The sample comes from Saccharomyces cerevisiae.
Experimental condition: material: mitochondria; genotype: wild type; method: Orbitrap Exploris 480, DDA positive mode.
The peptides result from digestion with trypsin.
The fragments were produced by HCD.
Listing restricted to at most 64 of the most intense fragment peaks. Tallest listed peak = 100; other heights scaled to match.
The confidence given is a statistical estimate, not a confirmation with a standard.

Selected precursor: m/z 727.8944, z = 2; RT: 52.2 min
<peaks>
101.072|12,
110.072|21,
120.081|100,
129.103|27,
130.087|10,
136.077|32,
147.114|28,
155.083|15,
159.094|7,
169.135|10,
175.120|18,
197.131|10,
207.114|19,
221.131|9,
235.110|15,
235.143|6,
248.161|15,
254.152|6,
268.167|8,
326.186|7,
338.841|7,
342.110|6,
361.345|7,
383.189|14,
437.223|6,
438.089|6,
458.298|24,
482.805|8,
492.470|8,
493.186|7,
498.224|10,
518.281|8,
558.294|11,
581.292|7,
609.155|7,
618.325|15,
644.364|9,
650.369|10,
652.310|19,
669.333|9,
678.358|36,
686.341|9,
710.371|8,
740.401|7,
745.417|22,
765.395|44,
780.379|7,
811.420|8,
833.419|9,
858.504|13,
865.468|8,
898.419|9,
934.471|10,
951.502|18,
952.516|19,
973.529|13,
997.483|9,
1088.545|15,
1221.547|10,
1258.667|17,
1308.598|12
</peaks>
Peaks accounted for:
129.10 → y1-H2O
130.09 → y1-NH3
147.11 → y1
169.14 → a2
197.13 → b2
248.16 → y2
254.15 → b3
268.17 → int. PGL
458.30 → y4
498.22 → int. PGLDD
644.36 → y6
678.36 → y13^2+
710.37 → b7
745.42 → y7
811.42 → b8
858.50 → y8
973.53 → y9
997.48 → b10
1088.55 → y10
1258.67 → y12
ID: VPGLDDITGEPLTK 0.99
Mods: none; Formula: C64H107N15O23; Share of listed intensity explained: 34%; Cleavages seen: 11 of 13; Protein's organism: Saccharomyces cerevisiae; Observed mass: 1453.774 Da; Stretches of unproven order: G9-E10, P11-L12